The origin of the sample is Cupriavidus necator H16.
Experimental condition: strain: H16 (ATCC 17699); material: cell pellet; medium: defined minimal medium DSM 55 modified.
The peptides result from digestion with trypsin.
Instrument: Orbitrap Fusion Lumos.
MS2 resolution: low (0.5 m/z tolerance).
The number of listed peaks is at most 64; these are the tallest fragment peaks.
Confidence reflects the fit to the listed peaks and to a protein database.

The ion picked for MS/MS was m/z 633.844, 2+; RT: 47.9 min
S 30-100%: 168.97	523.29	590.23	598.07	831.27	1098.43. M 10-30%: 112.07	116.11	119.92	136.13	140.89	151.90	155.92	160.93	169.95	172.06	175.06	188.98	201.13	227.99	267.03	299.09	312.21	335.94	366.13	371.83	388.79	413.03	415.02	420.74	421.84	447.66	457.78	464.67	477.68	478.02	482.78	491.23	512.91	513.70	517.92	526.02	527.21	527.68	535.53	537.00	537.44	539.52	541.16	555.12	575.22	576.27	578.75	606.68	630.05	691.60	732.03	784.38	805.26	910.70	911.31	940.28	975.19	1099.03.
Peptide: APPAVVAQETQR
Estimated confidence: 98%
Competing matches: -
Mods: none | Chemical formula: C54H91N17O18 | Monoisotopic mass: 1265.6728 Da | Share of listed intensity explained: 20% | Cleavages seen: 4 of 11 | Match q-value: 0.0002 | Protein: Valine--tRNA ligase (valS, Q0K841) | Residues: 924-935 | Observed mass: 1265.673 Da
Peak annotations: 1098.43 [y(10)] | 168.97 [b(2)] | 831.27 [y(7)] | 598.07 [y(11)++] | 175.06 [y(1)] | 140.89 [a(2)]